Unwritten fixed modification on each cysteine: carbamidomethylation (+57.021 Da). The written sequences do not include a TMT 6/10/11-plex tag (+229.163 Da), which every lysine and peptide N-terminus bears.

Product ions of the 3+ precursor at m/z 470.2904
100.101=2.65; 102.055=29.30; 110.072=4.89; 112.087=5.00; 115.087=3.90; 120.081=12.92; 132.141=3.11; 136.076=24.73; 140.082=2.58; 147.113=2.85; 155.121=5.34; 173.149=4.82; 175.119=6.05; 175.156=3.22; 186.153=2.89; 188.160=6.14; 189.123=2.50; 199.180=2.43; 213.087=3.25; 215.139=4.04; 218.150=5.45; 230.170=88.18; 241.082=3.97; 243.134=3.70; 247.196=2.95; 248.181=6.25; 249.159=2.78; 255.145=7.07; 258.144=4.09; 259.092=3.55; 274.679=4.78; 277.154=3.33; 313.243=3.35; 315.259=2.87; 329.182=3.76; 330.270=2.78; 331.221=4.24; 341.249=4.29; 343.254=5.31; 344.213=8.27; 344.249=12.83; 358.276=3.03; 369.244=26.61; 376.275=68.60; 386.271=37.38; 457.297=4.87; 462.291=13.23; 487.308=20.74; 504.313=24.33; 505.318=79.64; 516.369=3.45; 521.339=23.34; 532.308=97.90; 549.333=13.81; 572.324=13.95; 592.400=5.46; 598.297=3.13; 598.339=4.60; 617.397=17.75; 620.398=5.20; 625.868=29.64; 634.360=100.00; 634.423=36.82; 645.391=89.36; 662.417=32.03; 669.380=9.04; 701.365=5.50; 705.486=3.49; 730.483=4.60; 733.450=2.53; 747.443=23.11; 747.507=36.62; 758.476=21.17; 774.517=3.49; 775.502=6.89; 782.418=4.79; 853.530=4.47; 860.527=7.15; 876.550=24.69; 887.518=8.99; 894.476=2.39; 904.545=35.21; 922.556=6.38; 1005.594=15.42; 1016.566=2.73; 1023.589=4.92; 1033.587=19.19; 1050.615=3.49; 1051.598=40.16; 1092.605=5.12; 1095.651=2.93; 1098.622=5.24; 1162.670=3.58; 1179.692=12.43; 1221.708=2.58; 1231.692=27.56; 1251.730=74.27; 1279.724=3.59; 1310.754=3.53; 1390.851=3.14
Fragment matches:
- 102.055: immonium E
- 112.087: immonium R-NH3
- 136.076: immonium Y
- 215.139: internal IE-CO
- 230.170: cleaved tag
- 241.082: internal EE-H2O
- 243.134: internal IE
- 249.159: internal YL-CO
- 259.092: internal EE
- 277.154: internal YL
- 358.276: a1
- 376.275: y1
- 386.271: b1
- 487.308: y2-H2O
- 505.318: y2
- 521.339: a2
- 532.308: b2-NH3
- 549.333: b2
- 634.360: y3
- 634.423: a3
- 645.391: b3-NH3
- 662.417: b3
- 747.443: y4
- 747.507: a4
- 758.476: b4-NH3
- 775.502: b4
- 860.527: y5
- 876.550: a5
- 887.518: b5-NH3
- 904.545: b5
- 1005.594: a6
- 1016.566: b6-NH3
- 1023.589: y6
- 1033.587: b6
Possible sequences:
#1 RYLIEEK (99%)
Molecular formula: C59[13C]8H111N13[15N]2O17; Precursor error: +0.2 ppm; Explained intensity: 65%; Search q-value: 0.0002; Observed mass: 1407.849 Da

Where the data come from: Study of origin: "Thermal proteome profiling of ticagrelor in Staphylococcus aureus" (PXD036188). Organism: Staphylococcus aureus. The protease here was trypsin. MS used: Q Exactive.